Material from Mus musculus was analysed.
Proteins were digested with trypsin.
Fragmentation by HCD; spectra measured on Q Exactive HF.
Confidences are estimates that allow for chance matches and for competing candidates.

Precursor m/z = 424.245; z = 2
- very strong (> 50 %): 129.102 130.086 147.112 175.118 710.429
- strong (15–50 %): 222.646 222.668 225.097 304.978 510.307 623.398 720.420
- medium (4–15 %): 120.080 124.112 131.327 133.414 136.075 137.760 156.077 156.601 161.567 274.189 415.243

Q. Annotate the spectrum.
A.
ion	m/z
y1 +R	175.118
y2 +V	274.189
y5 +LVH	623.398
y6 +S	710.429
b2 +HS	225.097
prec-H2O++	415.243

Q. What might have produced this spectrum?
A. HSLVHVR - very high

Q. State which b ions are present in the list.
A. b2.

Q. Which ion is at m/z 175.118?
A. m/z 175.118: y1, the last residue (R), charge 1+.